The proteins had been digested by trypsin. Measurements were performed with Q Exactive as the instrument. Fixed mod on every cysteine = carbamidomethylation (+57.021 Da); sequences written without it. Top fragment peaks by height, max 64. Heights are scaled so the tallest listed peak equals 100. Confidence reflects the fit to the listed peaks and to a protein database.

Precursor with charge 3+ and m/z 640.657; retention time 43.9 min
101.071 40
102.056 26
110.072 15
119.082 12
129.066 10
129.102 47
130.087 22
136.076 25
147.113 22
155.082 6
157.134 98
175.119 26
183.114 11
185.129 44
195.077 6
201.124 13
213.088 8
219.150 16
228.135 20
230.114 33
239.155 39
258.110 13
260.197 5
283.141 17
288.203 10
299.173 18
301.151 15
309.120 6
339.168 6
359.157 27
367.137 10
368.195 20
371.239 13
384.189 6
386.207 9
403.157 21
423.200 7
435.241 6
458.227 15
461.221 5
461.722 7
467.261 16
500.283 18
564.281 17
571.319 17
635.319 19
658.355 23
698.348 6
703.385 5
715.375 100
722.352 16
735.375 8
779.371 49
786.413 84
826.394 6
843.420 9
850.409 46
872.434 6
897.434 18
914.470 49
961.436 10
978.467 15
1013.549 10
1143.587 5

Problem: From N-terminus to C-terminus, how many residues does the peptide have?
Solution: It contains 18 residues.

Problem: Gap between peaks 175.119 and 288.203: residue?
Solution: Spacing 113.084 -> leucine or isoleucine (L/I), residue mass 113.084.

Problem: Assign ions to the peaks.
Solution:
- 175.119: y1 +R
- 288.203: y2 +L
- 435.241: y3 +M[Oxidation]
- 564.281: y4 +E
- 635.319: y5 +A
- 722.352: y6 +S
- 779.371: y7 +G
- 850.409: y8 +A
- 978.467: y9 +Q
- 185.129: b2 +AI
- 299.173: b3 +N
- 386.207: b4 +S
- 843.420: b8
- 371.239: y3-CH4SO
- 500.283: y4-CH4SO
- 571.319: y5-CH4SO
- 658.355: y6-CH4SO
- 715.375: y7-CH4SO
- 786.413: y8-CH4SO
- 914.470: y9-CH4SO
- 961.436: y9-NH3
- 368.195: b4-H2O
- 467.261: b5-H2O
- 826.394: b8-NH3
- 157.134: a2
- 283.141: int(NSV-H2O)
- 301.151: int(NSV)
- 359.157: int(TQE)
- 458.227: int(VTQE)
- 101.071: imm Q
- 102.056: imm E

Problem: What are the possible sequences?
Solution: AINSVTQEVQAGSAEM[Oxidation]LR
Confidence: 0.99
Not ruled out: -

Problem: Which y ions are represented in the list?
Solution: y1, y2, y3, y4, y5, y6, y7, y8 and y9.